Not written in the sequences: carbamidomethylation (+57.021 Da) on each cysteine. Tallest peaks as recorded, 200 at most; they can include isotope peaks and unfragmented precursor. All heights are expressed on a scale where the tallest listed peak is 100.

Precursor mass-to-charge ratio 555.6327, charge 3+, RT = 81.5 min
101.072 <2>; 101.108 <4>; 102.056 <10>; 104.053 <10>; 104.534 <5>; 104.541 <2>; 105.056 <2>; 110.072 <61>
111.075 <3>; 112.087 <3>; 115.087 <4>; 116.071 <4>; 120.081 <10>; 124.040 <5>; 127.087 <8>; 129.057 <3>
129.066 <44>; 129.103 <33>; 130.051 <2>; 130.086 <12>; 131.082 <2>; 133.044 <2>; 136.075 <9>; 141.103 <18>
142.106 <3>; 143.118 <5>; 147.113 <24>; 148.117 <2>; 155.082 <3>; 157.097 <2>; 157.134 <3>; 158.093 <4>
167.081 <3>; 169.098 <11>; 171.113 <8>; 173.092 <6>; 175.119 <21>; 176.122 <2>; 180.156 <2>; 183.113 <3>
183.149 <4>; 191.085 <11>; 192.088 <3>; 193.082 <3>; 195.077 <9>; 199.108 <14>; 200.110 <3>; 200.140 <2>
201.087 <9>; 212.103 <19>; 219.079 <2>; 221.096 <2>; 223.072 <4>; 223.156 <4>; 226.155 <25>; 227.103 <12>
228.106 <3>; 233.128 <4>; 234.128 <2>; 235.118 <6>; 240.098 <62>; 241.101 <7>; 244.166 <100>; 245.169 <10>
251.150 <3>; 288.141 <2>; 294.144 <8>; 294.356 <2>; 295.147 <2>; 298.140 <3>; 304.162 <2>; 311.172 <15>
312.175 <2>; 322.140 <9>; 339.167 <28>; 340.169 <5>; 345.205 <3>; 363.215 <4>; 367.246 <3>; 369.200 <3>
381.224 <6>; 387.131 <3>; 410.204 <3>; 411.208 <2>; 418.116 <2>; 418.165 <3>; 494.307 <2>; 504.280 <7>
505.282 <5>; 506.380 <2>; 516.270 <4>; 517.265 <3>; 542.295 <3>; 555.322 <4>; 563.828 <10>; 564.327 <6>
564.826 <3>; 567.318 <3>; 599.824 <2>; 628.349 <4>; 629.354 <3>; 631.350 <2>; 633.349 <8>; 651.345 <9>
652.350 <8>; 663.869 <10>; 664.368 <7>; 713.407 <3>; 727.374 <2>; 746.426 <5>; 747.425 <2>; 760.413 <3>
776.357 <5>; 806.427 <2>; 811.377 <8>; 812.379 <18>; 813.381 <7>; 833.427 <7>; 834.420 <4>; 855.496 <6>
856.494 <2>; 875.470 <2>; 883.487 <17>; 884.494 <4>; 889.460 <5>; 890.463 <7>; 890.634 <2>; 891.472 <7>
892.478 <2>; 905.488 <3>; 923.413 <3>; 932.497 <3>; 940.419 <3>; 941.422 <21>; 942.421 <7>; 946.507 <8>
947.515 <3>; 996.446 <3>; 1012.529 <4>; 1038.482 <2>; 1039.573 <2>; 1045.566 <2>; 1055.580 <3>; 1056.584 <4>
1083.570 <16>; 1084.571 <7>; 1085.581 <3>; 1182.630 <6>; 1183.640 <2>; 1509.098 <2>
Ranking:
  [-17.0265]-QQVAEPLRHEIHPK	secure
Modifications: cyclisation to pyroglutamate on the N-terminus
Monoisotopic mass: 1663.8794 Da
Error: -1.9 ppm
Share of listed intensity explained: 46%
Bond coverage: 9 of 13
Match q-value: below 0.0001
Species: Bordetella bronchiseptica
Measured neutral mass: 1663.876 Da
Peak identities: 101.072 imm(Q), 101.108 imm(K), 102.056 imm(E), 110.072 imm(H), 111.075 imm(H) M+1, 112.087 imm(R-17), 129.103 y1-18, 130.086 y1-17, 147.113 y1, 148.117 y1 M+1, 212.103 a2, 223.072 b2-17, 226.155 y2-18, 240.098 b2, 241.101 b2 M+1, 244.166 y2, 245.169 y2 M+1, 311.172 a3, 312.175 a3 M+1, 322.140 b3-17, 339.167 b3, 340.169 b3 M+1, 363.215 y3-18, 367.246 int(PLR), 381.224 y3, 410.204 b4, 494.307 y4, 563.828 y9^2, 564.327 y9^2 M+1, 564.826 y9^2 M+2, 628.349 y10^2, 633.349 int(PLRHE), 663.869 y11^2, 664.368 y11^2 M+1, 713.407 y12^2, 760.413 y6, 905.488 b8
Probable co-eluting peptide: APECFTVER (2+, m/z 554.76): 169.098 b2, 175.119 y1, 298.140 b3, 304.162 y2, 504.280 y4, 651.345 y5, 811.377 y6, 940.419 y7

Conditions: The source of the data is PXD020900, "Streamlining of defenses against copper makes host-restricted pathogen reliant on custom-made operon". Organism(s): Bordetella bronchiseptica. Conditions of this sample: material: cells; medium: Stainer-Scholte medium. Protein cleavage by trypsin. Instrument | Q Exactive.